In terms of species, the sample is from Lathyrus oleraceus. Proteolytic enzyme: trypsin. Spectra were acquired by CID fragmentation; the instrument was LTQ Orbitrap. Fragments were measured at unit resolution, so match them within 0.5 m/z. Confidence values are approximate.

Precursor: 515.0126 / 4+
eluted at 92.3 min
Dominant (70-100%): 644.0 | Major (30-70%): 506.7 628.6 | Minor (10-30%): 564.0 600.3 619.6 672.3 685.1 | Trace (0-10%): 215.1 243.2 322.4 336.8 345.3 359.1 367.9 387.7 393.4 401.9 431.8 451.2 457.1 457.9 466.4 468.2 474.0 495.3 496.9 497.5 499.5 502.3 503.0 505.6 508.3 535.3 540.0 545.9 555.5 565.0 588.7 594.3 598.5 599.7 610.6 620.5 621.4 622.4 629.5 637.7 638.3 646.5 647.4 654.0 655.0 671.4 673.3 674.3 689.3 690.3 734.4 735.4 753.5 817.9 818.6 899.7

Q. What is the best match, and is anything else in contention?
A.
- KMYEHIETYKLNGQFR | near certain

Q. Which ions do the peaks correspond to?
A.
621.4 → y5
734.4 → y6
564.0 → y9++
685.1 → y11++
753.5 → y12++
503.0 → y12+++
817.9 → y13++
899.7 → y14++
600.3 → y14+++
644.0 → y15+++
689.3 → b5
466.4 → b7++
243.2 → b2-NH3
672.3 → b5-NH3
619.6 → y10-H2O++ or y10-NH3++
628.6 → y10++ or b15+++
622.4 → y5 isotope
673.3 → b5-NH3 isotope
690.3 → b5 isotope
735.4 → y6 isotope

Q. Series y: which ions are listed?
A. y5, y6, y9, y11, y12, y13, y14 and y15.

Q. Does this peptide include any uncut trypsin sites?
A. 2 in total, after K1 and K10.